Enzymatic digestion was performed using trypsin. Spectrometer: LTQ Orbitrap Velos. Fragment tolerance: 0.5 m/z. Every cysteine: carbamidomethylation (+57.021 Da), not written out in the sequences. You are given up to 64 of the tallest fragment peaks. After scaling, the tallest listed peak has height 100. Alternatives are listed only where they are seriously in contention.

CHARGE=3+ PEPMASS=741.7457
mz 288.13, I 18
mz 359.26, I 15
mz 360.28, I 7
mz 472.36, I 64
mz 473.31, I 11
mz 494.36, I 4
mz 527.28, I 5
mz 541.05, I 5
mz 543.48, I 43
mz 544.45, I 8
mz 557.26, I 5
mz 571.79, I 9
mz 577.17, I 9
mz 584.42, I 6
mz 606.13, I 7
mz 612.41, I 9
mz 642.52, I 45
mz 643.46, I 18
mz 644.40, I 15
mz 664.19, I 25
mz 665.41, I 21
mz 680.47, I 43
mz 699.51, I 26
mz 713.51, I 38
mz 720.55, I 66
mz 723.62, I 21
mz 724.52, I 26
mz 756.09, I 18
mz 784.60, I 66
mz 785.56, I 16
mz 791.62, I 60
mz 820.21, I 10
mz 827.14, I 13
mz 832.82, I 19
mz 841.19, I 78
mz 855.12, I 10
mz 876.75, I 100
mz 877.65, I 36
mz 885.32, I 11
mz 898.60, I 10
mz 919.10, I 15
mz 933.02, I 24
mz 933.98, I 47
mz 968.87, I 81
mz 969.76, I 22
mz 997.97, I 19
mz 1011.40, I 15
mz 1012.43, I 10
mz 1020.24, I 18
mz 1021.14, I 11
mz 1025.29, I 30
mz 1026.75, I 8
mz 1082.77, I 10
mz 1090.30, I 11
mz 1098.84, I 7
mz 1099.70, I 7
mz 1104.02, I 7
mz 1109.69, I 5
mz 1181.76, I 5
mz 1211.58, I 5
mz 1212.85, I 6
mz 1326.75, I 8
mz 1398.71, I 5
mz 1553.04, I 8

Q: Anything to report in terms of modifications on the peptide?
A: The answer is no.

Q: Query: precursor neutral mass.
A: 2222.215 Da [(m/z − 1.00728) × 3].

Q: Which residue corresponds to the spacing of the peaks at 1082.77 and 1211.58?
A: Gap: 128.81 | Match: glutamate (E) | Residue mass: 129.04

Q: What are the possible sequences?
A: IAPDLSKEDLEDIAAVALALR (0.99)

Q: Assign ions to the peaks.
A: 359.26 is y(3)+ | 472.36 is y(4)+ | 473.31 is y(4)+ iso1 | 543.48 is y(5)+ | 544.45 is y(5)+ iso1 | 571.79 is y(11)++ | 642.52 is y(6)+ | 643.46 is y(6)+ iso1 | 664.19 is b(12)++ | 680.47 is y(19)+++ | 713.51 is y(7)+ | 720.55 is b(13)++ | 756.09 is b(14)++ | 784.60 is y(8)+ | 785.56 is y(8)+ iso1 | 791.62 is b(15)++ | 841.19 is b(16)++ | 876.75 is b(17)++ | 933.02 is b(18)++ | 968.87 is b(19)++ | 1020.24 is y(19)++ | 1025.29 is b(20)++ | 1082.77 is b(10)+ | 1211.58 is b(11)+ | 1326.75 is b(12)+

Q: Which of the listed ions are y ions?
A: y3, y4, y5, y6, y7, y8, y11 and y19.